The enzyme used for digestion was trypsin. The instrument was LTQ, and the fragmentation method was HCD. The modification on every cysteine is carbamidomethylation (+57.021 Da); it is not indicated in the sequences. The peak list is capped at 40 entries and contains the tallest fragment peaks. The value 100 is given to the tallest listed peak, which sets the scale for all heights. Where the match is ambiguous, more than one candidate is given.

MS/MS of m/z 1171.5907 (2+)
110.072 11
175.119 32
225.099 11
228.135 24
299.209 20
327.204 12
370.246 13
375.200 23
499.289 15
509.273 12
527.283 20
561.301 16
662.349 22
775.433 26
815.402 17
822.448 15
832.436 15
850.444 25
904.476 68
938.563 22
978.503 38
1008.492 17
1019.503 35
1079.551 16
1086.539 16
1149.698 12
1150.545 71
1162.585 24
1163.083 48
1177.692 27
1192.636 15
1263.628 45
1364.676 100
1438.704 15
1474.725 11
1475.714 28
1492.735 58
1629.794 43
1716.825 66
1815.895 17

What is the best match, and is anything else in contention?
GLGVAEVSHQTIMDELTSVAER (99%)

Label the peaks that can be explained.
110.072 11 immonium H
175.119 32 y1
225.099 11 internal SH
228.135 24 b3
299.209 20 a4
327.204 12 b4
370.246 13 ?
375.200 23 y3
499.289 15 a6
509.273 12 b6-H2O
527.283 20 b6
561.301 16 y5
662.349 22 y6
775.433 26 y7
815.402 17 y14^2+
822.448 15 a9
832.436 15 b9-H2O
850.444 25 b9
904.476 68 y8
938.563 22 ?
978.503 38 b10
1008.492 17 y18^2+
1019.503 35 y9
1079.551 16 b11
1086.539 16 y20^2+
1149.698 12 ?
1150.545 71 y10
1162.585 24 prec-H2O^2+
1163.083 48 prec-NH3^2+
1177.692 27 ?
1192.636 15 b12
1263.628 45 y11
1364.676 100 y12
1438.704 15 b14
1474.725 11 y13-H2O
1475.714 28 y13-NH3
1492.735 58 y13
1629.794 43 y14
1716.825 66 y15
1815.895 17 y16

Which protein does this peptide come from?
Adenylosuccinate synthetase (purA, Q2K4X9), residues 177 to 198.